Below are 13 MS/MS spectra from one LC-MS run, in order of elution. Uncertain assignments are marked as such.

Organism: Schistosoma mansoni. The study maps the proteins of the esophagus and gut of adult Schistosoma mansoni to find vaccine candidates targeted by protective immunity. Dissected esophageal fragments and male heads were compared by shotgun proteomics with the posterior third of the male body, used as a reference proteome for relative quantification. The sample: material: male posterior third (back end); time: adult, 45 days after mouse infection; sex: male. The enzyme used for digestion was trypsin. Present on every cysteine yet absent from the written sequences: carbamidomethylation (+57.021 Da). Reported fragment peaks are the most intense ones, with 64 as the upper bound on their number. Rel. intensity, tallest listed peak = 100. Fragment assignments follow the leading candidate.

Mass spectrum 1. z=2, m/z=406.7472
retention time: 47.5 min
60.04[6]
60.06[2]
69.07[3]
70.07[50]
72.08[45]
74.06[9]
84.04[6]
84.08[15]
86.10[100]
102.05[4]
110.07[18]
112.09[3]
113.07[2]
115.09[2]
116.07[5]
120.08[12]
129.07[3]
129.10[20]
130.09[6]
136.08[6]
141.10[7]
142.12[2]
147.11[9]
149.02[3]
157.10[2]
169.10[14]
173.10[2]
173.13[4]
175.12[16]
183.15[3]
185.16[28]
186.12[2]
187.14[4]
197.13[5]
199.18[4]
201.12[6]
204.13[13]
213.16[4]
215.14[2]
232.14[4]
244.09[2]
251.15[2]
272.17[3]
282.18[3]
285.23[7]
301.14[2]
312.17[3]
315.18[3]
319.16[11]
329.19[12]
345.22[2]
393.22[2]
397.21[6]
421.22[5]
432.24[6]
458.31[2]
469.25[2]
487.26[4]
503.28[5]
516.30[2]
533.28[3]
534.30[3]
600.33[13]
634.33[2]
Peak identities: -
Proposed peptide: not identified
Neutral mass: 811.480 Da

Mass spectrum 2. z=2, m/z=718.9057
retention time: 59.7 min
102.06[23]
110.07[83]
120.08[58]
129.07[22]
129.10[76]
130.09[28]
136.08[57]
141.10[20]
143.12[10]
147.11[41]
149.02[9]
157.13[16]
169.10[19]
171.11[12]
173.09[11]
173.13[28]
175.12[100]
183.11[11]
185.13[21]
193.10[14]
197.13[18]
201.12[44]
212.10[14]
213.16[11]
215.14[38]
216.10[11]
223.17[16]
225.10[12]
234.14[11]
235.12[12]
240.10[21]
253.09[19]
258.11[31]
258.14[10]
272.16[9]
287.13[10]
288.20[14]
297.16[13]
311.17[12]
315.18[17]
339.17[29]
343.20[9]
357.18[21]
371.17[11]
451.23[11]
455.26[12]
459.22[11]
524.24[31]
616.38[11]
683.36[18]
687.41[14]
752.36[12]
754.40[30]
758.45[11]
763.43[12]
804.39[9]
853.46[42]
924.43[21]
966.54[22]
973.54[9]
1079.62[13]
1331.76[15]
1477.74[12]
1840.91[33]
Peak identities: -
Proposed peptide: unidentified
Neutral mass: 1435.797 Da

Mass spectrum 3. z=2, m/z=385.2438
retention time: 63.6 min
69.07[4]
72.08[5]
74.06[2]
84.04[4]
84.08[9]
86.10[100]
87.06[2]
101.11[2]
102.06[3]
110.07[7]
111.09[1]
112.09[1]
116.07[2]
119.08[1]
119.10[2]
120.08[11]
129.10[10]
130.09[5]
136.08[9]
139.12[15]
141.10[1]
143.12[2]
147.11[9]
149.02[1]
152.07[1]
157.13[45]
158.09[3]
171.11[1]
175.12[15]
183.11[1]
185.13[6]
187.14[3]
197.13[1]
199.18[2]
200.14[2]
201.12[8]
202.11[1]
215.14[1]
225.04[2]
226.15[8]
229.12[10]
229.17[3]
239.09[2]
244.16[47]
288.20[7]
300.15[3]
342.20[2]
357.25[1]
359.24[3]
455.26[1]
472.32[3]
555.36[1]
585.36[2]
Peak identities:
147.11	y1
244.16	y2
357.25	y3
585.36	y5
185.13	b2
300.15	b3
129.10	y1-H2O
130.09	y1-NH3
226.15	y2-H2O
157.13	a2
201.12	int. ID-CO
229.12	int. ID
342.20	int. IDL
84.08	immonium K-NH3
86.10	immonium L/I
101.11	immonium K
Proposed peptide: AIDLIPK [60%]
Neutral mass: 768.473 Da

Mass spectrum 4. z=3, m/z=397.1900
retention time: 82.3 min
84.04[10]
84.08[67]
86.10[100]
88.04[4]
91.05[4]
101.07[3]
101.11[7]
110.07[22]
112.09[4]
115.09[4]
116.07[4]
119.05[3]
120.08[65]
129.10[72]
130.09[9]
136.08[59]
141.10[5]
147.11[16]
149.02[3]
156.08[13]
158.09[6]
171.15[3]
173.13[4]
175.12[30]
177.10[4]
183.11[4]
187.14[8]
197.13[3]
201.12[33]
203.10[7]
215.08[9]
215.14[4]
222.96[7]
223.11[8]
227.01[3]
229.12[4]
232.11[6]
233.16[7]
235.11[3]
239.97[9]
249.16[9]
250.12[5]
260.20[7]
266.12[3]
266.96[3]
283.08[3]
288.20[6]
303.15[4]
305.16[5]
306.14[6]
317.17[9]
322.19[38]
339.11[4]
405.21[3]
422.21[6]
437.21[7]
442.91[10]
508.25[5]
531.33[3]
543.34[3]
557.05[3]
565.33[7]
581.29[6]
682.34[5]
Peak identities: -
Proposed peptide: not identified
Neutral mass: 1188.548 Da

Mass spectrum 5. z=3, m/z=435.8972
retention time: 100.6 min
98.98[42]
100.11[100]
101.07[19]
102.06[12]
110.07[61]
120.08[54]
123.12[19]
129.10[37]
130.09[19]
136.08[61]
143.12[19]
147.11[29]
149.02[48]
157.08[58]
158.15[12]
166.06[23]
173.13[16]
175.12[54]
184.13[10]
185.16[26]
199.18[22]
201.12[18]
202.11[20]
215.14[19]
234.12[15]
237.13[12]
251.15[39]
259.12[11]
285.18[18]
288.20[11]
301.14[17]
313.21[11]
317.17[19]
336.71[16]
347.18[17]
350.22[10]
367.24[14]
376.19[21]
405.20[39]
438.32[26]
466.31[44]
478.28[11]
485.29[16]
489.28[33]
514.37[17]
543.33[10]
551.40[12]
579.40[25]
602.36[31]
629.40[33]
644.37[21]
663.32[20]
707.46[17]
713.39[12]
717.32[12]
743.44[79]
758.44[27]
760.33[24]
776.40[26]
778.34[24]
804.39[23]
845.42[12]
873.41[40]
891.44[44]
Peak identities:
251.15	b2
350.22	b3
804.39	b6
891.44	b7
873.41	b7-H2O
776.40	a6
110.07	immonium H
Proposed peptide: IHVMWHSIVPS [40%]
Neutral mass: 1304.670 Da

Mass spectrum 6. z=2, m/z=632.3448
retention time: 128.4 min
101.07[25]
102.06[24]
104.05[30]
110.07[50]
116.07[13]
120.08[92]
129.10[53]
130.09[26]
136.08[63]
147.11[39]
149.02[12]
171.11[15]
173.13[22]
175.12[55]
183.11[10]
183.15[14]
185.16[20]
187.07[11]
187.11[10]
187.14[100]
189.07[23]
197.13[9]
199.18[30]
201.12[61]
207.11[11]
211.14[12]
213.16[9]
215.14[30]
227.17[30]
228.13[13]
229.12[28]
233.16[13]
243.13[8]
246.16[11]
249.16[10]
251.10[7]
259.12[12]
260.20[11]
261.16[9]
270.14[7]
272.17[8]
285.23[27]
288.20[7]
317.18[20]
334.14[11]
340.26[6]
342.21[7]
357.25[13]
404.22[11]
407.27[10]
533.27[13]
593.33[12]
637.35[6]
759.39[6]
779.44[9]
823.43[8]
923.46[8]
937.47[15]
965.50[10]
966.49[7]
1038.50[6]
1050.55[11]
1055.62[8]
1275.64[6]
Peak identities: -
Proposed peptide: unassigned
Neutral mass: 1262.675 Da

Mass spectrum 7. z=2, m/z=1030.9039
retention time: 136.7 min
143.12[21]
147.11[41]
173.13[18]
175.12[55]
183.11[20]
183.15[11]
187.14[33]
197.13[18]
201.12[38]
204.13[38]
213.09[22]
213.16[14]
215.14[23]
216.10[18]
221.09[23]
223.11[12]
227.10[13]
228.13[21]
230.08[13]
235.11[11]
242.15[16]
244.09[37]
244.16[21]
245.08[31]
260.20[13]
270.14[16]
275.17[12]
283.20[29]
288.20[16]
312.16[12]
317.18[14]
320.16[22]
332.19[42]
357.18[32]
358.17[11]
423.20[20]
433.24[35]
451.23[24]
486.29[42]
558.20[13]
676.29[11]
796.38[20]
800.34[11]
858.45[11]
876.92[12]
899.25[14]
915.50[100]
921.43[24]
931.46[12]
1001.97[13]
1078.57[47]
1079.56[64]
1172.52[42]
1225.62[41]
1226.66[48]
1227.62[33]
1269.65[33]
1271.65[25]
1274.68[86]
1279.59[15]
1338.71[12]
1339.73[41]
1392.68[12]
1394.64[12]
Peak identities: -
Proposed peptide: unidentified
Neutral mass: 2059.793 Da

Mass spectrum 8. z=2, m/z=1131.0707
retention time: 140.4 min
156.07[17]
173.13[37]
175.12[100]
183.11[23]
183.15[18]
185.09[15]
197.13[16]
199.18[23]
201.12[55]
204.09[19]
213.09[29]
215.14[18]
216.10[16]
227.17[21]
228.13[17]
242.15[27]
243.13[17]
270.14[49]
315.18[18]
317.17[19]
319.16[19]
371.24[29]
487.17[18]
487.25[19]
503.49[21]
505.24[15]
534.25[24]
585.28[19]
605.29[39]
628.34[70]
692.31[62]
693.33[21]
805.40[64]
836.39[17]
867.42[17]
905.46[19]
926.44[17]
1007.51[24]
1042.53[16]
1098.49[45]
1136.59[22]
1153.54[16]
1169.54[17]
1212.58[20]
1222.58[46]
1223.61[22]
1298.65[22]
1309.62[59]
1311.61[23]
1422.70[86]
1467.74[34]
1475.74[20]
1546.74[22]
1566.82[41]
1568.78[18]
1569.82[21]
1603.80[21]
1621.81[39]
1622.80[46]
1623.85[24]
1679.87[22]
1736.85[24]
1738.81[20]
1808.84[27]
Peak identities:
319.16	y3
534.25	y5
605.29	y6
692.31	y7
805.40	y8
1475.74	y14
201.12	b2
1569.82	b14
628.34	y12-H2O++
183.11	b2-H2O
270.14	b3-H2O
1212.58	b11-H2O
173.13	a2
Proposed peptide: VTSIQWASDNQLLLSASQDGK [90%]
Modified residues: none
Elemental formula: C97H157N27O35
Bond coverage: 7 of 20
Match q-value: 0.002
Neutral mass: 2260.127 Da
Order not shown by the fragments: V1-T2, S3-A7, S8-L13, S17-Q18, D19-K21

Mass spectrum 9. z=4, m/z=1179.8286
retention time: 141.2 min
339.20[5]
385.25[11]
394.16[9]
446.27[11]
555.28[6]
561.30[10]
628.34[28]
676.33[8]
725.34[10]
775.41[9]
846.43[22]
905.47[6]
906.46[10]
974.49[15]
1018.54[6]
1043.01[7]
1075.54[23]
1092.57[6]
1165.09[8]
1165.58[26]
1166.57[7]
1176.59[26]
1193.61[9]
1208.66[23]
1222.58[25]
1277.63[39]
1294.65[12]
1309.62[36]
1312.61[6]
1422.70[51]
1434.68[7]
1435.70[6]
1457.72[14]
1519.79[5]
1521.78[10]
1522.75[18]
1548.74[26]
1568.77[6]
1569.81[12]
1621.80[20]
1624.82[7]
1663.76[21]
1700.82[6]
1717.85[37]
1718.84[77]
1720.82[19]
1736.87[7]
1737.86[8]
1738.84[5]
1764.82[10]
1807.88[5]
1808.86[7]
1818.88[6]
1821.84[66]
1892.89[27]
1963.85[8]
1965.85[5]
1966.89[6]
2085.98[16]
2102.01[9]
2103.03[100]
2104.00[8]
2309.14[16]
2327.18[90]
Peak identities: -
Proposed peptide: not identified
Neutral mass: 4715.285 Da

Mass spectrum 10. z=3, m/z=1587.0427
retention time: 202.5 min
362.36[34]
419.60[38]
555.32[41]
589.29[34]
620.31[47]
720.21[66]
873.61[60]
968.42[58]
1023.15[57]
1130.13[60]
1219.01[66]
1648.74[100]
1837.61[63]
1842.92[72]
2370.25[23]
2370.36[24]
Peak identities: -
Proposed peptide: unknown
Neutral mass: 4758.106 Da

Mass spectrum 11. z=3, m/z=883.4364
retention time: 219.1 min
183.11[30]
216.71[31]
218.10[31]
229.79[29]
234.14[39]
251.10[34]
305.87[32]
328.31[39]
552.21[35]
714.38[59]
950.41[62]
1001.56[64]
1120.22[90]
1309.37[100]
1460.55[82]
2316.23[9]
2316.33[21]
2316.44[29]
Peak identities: -
Proposed peptide: none found
Neutral mass: 2647.287 Da

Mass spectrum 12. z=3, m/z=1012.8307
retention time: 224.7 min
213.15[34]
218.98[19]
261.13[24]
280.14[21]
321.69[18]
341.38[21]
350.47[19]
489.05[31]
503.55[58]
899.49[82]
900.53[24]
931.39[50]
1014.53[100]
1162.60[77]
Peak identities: -
Proposed peptide: unidentified
Neutral mass: 3035.470 Da

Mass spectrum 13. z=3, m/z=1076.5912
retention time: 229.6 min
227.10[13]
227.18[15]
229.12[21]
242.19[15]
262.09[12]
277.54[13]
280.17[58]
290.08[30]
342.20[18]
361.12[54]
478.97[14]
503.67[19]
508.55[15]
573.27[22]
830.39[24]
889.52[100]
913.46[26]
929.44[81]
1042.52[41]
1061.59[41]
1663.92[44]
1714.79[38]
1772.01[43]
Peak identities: -
Proposed peptide: unassigned
Neutral mass: 3226.752 Da